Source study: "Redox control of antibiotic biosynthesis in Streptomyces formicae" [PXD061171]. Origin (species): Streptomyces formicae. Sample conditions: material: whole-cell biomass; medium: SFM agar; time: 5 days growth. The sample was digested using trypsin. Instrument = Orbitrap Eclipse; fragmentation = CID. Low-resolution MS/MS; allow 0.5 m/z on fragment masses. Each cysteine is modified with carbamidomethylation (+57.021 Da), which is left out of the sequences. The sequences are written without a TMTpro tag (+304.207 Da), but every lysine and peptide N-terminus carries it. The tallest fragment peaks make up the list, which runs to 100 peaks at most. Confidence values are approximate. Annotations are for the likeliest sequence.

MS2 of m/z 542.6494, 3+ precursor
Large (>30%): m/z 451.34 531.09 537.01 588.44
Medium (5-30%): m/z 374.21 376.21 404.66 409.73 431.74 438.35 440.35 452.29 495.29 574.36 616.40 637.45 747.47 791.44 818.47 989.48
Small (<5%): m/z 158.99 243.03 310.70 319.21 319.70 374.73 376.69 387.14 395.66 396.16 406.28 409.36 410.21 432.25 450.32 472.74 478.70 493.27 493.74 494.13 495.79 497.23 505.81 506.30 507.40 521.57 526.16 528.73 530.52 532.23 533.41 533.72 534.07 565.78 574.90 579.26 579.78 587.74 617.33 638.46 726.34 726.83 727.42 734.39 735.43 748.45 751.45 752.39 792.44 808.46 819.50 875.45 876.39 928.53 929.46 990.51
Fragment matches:
451.34	y1+
637.45	y2+
319.21	y2++
751.45	y3+
376.21	y3++
808.46	y4+
404.66	y4++
440.35	y5++
505.81	y6++
406.28	b1+
616.40	b3+
747.47	b4+
374.21	b4++
818.47	b5+
409.73	b5++
875.45	b6+
438.35	b6++
989.48	b7+
495.29	b7++
734.39	y3-NH3+
791.44	y4-NH3+
431.74	y5-NH3++ or y5-H2O++
588.44	a3+ or b8++
537.01	parent-H2O+++
452.29	y1+ iso1
617.33	b3+ iso1
638.46	y2+ iso1
735.43	y3-NH3+ iso1
748.45	b4+ iso1
752.39	y3+ iso1
792.44	y4-NH3+ iso1
819.50	b5+ iso1
876.39	b6+ iso1
990.51	b7+ iso1
Peptide candidates:
* TPLMAGNWK (0.99)
Modifications: only the fixed ones
Elemental formula: C62[13C]14H122N14[15N]4O18S
Precursor error: +0.5 ppm
Intensity explained: 75%
Taxon: Streptomyces formicae
Precursor neutral mass: 1624.926 Da